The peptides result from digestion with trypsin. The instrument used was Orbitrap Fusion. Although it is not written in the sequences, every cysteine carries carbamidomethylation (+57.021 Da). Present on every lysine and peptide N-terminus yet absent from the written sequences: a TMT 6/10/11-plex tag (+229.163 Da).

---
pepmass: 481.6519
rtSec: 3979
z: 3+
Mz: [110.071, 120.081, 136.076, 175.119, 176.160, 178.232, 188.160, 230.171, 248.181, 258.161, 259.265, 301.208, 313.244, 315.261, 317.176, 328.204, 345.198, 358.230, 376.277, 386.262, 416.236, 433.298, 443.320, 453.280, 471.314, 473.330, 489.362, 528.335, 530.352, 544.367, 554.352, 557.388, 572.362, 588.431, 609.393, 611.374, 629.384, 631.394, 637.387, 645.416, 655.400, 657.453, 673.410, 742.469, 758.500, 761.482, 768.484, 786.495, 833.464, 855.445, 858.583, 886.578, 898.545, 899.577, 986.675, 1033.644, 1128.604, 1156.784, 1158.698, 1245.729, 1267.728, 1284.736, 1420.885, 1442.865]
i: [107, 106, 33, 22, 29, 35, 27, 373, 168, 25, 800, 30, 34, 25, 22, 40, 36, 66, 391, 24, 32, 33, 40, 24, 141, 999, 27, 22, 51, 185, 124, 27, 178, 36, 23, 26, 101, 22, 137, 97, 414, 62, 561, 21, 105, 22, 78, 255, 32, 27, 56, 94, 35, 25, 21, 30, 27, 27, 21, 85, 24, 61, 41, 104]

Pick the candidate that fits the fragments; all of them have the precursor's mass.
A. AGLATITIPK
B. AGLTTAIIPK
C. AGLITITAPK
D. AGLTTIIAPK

AGLTTIIAPK, candidate D. Count the b and y ions that match: 5 for A, 7 for B, 9 for C and 11 for D.

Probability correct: 99%
Interpreted peaks: {"intact tag": 230.171, "b1+": 301.208, "b2+": 358.230, "y1+": 376.277, "a3+": 443.320, "b3+": 471.314, "y2+": 473.330, "y3+": 544.367, "b4-H2O+": 554.352, "b4+": 572.362, "a5+": 645.416, "b5-H2O+": 655.400, "y4+": 657.453, "b5+": 673.410, "a6+": 758.500, "b6-H2O+": 768.484, "b6+": 786.495, "b7+": 899.577}